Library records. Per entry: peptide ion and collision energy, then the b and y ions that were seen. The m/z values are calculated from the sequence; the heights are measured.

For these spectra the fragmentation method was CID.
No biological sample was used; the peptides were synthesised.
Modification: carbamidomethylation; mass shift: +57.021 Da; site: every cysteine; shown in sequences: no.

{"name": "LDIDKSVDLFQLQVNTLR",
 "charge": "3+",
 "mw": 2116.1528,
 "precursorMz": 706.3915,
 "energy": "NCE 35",
 "peak_list": [[229.12, 0.033, "b2"], [252.15, 0.005, "y4++"], [288.20, 0.095, "y2"], [293.17, 0.009, "b5++"], [342.20, 0.050, "b3"], [365.71, 0.041, "y6++"], [386.22, 0.004, "b7++"], [389.25, 0.218, "y3"], [422.26, 0.134, "y7++"], [457.23, 0.066, "b4"], [486.29, 0.286, "y8++"], [500.27, 0.051, "b9++"], [503.29, 0.967, "y4"], [559.82, 0.335, "y9++"], [573.81, 0.214, "b10++"], [585.32, 0.281, "b5"], [602.36, 0.895, "y5"], [616.36, 0.355, "y10++"], [637.83, 0.818, "b11++"], [672.36, 0.127, "b6"], [673.88, 0.102, "y11++"], [694.38, 1.000, "b12++"], [723.41, 0.022, "y12++"], [730.42, 0.960, "y6"], [758.41, 0.807, "b13++"], [771.42, 0.149, "b7"], [807.94, 0.881, "b14++"], [830.97, 0.059, "y14++"], [843.50, 0.620, "y7"], [864.96, 0.319, "b15++"], [886.45, 0.158, "b8"], [888.49, 0.095, "y15++"], [915.49, 0.269, "b16++"], [945.03, 0.186, "y16++"], [971.56, 0.359, "y8"], [972.03, 0.359, "b17++"], [999.54, 0.335, "b9"], [1002.54, 0.076, "y17++"], [1118.63, 0.031, "y9"], [1146.60, 0.266, "b10"], [1274.66, 0.182, "b11"], [1346.74, 0.004, "y11"], [1387.75, 0.062, "b12"], [1445.81, 0.002, "y12"], [1515.81, 0.003, "b13"], [1614.87, 0.002, "b14"], [1728.92, 0.001, "b15"]]}

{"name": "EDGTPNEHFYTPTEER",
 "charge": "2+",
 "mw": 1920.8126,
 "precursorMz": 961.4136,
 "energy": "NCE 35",
 "peak_list": [[302.10, 0.001, "b3"], [304.16, 0.041, "y2"], [403.15, 0.004, "b4"], [433.20, 0.025, "y3"], [500.20, 0.002, "b5"], [514.21, 0.006, "b9++"], [534.25, 0.008, "y4"], [590.28, 0.017, "y9++"], [614.24, 0.017, "b6"], [631.30, 0.452, "y5"], [646.26, 0.007, "b11++"], [654.80, 0.013, "y10++"], [694.79, 0.004, "b12++"], [711.82, 0.008, "y11++"], [732.35, 0.300, "y6"], [743.28, 0.035, "b7"], [745.32, 0.006, "b13++"], [760.34, 0.624, "y12++"], [810.87, 0.053, "y13++"], [839.38, 1.000, "y14++"], [874.36, 0.006, "b15++"], [880.34, 0.100, "b8"], [895.42, 0.362, "y7"], [896.89, 0.193, "y15++"], [1027.41, 0.100, "b9"], [1042.48, 0.303, "y8"], [1179.54, 0.232, "y9"], [1190.47, 0.113, "b10"], [1291.52, 0.156, "b11"], [1308.59, 0.041, "y10"], [1388.58, 0.003, "b12"], [1422.63, 0.016, "y11"], [1489.62, 0.005, "b13"], [1519.68, 0.068, "y12"], [1618.67, 0.040, "b14"], [1620.73, 0.001, "y13"], [1747.71, 0.033, "b15"]]}

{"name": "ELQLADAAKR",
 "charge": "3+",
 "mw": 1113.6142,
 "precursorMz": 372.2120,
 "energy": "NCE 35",
 "peak_list": [[152.11, 0.001, "y2++"], [175.12, 0.010, "y1"], [187.63, 0.004, "y3++"], [223.15, 0.040, "y4++"], [243.13, 0.010, "b2"], [280.66, 0.741, "y5++"], [303.21, 0.006, "y2"], [316.18, 1.000, "y6++"], [372.72, 0.034, "y7++"], [374.25, 0.007, "y3"], [436.75, 0.193, "y8++"], [445.29, 0.031, "y4"], [484.28, 0.001, "b4"], [493.29, 0.002, "y9++"], [555.31, 0.001, "b5"], [560.32, 0.100, "y5"], [631.35, 0.022, "y6"], [670.34, 0.001, "b6"]]}

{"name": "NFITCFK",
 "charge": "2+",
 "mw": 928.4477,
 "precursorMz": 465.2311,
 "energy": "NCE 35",
 "peak_list": [[147.11, 0.008, "y1"], [262.12, 0.386, "b2"], [278.13, 0.001, "y4++"], [294.18, 0.027, "y2"], [334.68, 0.005, "y5++"], [375.20, 0.269, "b3"], [408.21, 0.063, "y6++"], [454.21, 0.058, "y3"], [476.25, 0.021, "b4"], [555.26, 0.479, "y4"], [636.28, 0.004, "b5"], [668.34, 1.000, "y5"], [783.35, 0.009, "b6"], [815.41, 0.013, "y6"]]}